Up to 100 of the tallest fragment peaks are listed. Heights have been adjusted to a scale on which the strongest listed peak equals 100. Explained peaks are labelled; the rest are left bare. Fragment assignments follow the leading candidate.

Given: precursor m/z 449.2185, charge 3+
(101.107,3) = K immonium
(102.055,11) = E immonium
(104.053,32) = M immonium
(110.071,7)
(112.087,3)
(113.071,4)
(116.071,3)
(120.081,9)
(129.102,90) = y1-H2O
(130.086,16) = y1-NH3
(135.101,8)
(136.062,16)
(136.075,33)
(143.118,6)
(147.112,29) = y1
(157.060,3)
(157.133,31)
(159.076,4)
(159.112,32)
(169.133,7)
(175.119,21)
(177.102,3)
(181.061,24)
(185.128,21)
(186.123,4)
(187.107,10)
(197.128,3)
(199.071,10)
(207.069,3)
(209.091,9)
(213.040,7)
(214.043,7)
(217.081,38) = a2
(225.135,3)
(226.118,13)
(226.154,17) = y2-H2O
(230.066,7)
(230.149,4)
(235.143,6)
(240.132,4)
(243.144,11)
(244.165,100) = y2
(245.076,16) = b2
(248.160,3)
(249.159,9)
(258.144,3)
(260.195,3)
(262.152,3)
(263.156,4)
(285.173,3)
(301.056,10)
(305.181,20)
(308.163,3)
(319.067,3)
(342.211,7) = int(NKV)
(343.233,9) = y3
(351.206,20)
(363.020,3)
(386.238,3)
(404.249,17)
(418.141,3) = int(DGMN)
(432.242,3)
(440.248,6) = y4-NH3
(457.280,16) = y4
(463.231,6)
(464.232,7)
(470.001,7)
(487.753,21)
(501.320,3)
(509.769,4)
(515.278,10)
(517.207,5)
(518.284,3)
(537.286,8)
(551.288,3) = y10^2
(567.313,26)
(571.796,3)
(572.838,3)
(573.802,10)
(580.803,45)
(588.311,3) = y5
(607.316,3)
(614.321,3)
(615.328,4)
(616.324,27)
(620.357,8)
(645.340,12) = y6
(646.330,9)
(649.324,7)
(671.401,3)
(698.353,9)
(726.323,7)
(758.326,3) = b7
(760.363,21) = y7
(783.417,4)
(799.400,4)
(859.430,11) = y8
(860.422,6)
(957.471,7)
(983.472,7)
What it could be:
  DENKVDGMNVPK	very strong, 99%
Mods: none
Share of listed intensity explained: 39%
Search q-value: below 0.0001
Protein: Eukaryotic translation initiation factor 4B (EIF4B, I0FPS4)
Position in protein: 527-538
Neutral mass: 1344.634 Da
Order taken from the database: D1-E2, N3-K4

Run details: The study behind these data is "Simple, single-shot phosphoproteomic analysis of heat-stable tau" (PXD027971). Organisms in this study: Macaca mulatta and Rattus norvegicus. Protease used: trypsin. Data acquired on Q Exactive.